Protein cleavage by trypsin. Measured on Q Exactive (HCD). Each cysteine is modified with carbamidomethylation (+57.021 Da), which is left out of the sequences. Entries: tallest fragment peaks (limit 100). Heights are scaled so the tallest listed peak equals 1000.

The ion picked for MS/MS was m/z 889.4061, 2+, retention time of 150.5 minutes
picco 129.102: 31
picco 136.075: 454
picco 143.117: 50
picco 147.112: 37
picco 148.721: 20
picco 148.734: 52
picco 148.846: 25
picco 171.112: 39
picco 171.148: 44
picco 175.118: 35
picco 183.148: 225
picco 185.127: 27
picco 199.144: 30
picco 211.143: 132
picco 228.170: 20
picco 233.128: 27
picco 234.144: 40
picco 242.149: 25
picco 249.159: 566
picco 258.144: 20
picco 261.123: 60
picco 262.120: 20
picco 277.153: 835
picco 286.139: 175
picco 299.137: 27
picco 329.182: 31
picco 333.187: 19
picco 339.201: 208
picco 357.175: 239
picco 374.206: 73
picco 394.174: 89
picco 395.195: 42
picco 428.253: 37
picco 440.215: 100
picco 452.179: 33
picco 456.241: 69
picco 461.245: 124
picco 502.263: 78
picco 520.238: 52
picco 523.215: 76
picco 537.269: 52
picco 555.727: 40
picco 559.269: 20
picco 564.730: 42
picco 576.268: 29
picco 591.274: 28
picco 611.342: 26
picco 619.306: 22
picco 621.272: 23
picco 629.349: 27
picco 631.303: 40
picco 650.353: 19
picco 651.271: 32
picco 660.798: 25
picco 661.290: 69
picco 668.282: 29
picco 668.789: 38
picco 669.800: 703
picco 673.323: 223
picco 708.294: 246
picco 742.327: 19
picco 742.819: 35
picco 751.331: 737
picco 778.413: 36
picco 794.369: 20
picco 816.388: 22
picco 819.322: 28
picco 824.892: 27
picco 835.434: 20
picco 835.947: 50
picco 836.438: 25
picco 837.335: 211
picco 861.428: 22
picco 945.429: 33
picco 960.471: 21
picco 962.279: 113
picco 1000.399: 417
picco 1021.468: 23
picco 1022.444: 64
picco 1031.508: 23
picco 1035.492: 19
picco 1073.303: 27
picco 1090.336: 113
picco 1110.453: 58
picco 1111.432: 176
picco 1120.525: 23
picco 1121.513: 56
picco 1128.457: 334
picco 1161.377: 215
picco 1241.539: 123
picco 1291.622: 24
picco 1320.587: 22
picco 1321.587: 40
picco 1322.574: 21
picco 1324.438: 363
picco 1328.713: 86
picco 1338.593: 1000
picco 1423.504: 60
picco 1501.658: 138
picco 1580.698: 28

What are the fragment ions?
y1	147.11
y2	234.14
y3	394.17
y4	523.22
y5	651.27
y6	708.29
y7	837.34
y8	1000.40
y9	1128.46
y9(2+)	564.73
y10	1241.54
y10(2+)	621.27
y11	1338.59
y11(2+)	669.80
y12	1501.66
y12(2+)	751.33
b2	277.15
b3	440.22
b4	537.27
b5	650.35
b6	778.41
y1-18	129.10
y7-18	819.32
y9-18	1110.45
y9-17	1111.43
y9-18(2+)	555.73
y11-18	1320.59
y11-18(2+)	660.80
y11-17(2+)	661.29
y12-18(2+)	742.33
y12-17(2+)	742.82
a2	249.16
internal-PI-28	183.15
internal-PI	211.14
internal-YP-28	233.13
internal-IQ	242.15
internal-YP	261.12
internal-PIQ	339.20
internal-YPI	374.21
internal-YPIQ	502.26
internal-PIQYE	631.30
Imm-Y	136.08

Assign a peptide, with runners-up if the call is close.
{"LYYPIQYEGQECSK": "very strong"}

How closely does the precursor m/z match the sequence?
That is an error of -2.9 ppm, since the calculated m/z is 889.4087.

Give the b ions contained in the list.
b2, b3, b4, b5 and b6.

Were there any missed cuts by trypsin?
No, none.